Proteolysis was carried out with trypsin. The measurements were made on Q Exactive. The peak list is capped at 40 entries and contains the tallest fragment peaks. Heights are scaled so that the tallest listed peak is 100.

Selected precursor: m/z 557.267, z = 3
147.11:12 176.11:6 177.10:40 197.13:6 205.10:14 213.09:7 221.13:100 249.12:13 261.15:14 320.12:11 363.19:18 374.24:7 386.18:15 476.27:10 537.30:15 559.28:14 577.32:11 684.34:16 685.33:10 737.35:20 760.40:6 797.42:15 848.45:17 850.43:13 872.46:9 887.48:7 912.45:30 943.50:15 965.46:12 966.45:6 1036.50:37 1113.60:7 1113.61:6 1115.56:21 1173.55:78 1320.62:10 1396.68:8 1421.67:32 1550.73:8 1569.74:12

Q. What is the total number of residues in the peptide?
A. It contains 14 residues.

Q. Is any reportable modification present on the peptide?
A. Yes, the peptide carries carbamidomethylation on C9.

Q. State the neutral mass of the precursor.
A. Neutral mass = 3 × (m/z − 1.00728) = 1668.779 Da.

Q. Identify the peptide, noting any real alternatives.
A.
  TFTFHADIC[+57.0215]TLSEK [0.99]

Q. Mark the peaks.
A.
| m/z | ion |
|---|---|
| 147.11 | y(1) |
| 221.13 | a(2) |
| 249.12 | b(2) |
| 363.19 | y(3) |
| 386.18 | internal-TFH |
| 476.27 | y(4) |
| 577.32 | y(5) |
| 737.35 | y(6) |
| 850.43 | y(7) |
| 965.46 | y(8) |
| 1036.50 | y(9) |
| 1173.55 | y(10) |
| 1320.62 | y(11) |
| 1421.67 | y(12) |
| 1550.73 | y(13)-H2O |

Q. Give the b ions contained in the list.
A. b2.